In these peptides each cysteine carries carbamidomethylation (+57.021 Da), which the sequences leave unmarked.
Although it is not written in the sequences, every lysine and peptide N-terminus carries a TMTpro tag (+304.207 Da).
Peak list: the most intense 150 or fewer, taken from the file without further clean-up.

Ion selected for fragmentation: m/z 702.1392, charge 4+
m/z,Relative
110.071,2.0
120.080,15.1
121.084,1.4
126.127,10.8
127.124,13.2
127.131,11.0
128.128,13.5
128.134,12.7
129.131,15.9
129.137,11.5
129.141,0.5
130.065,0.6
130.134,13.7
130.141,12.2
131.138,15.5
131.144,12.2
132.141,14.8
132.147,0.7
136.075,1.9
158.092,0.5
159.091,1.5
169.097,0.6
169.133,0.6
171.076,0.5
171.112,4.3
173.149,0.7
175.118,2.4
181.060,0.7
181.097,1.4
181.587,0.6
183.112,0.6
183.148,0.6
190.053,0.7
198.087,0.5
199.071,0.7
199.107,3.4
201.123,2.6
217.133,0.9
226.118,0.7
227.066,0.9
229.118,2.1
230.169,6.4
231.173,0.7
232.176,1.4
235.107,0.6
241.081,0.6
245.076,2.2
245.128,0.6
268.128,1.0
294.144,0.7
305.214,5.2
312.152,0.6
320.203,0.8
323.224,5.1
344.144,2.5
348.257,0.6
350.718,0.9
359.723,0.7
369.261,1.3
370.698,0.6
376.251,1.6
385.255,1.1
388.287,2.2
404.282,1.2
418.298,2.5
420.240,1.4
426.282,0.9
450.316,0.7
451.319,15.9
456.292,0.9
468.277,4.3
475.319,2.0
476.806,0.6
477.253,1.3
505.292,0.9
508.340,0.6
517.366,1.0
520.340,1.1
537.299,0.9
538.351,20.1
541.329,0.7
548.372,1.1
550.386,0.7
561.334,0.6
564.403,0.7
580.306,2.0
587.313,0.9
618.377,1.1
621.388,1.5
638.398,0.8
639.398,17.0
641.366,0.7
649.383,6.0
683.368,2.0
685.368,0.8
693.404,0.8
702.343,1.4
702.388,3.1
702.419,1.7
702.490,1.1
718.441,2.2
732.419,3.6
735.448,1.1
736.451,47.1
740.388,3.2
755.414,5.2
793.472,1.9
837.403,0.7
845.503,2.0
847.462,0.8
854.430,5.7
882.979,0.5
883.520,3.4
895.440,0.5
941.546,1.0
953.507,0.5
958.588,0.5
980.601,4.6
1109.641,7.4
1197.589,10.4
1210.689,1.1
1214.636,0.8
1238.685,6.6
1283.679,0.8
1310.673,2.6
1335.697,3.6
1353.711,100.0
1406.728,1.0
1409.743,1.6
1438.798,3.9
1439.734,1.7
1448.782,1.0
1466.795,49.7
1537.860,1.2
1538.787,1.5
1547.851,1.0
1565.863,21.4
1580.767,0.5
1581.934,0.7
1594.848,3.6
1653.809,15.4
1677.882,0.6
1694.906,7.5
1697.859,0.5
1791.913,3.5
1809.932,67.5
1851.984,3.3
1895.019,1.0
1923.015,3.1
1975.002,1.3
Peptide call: KNEEEDIVEDLFPTSK (almost certain)
Mods: only the fixed ones; Chemical formula: C106[13C]21H204N22[15N]6O41; Precursor mass error: +0.4 ppm; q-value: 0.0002; From protein: X-ray repair cross-complementing protein 5 (Xrcc5, P27641); Order taken from the database: none
Peak annotations:
b6: 1353.711
b10: 1809.932
b7: 1466.795
y4: 736.451
b8: 1565.863
y2: 538.351
y3: 639.398
y1: 451.319
reporter ion: 129.131
reporter ion: 131.138
imm. F: 120.080
reporter ion: 132.141
reporter ion: 130.134
reporter ion: 128.128
reporter ion: 127.124
reporter ion: 128.134
reporter ion: 130.141
reporter ion: 131.144
reporter ion: 129.137
reporter ion: 127.131
reporter ion: 126.127
b9: 1694.906
b4: 1109.641
b5: 1238.685
whole tag: 305.214
b3: 980.601
int(PT-CO): 171.112
a7: 1438.798
b6-H2O: 1335.697
b10-H2O: 1791.913
int(PT): 199.107
y5: 883.520
b11: 1923.015
int(DI-CO): 201.123
int(VED): 344.144
int(ED): 245.076
y4-H2O: 718.441
int(DI): 229.118
y3-H2O: 621.388
int(PT-H2O): 181.097
imm. F M+1: 121.084
b1²⁺: 369.261
a8: 1537.860
a5: 1210.689
y2-H2O: 520.340
a11: 1895.019
b7-H2O: 1448.782
b8-H2O: 1547.851
b2²⁺: 426.282
int(FP-CO): 217.133
int(ED-H2O): 227.066
y3²⁺: 320.203
y4-H2O²⁺: 359.723
reporter ion: 132.147
int(FP): 245.128
b9-NH3: 1677.882
reporter ion: 129.141
b11-NH3²⁺: 953.507

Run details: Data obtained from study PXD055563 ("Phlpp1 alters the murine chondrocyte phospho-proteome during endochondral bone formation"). Origin (species): Mus musculus. The sample: material: chondrocytes; extract: total protein (unenriched); fraction: 10. The proteins had been digested by trypsin. Instrument used: Orbitrap Fusion Lumos.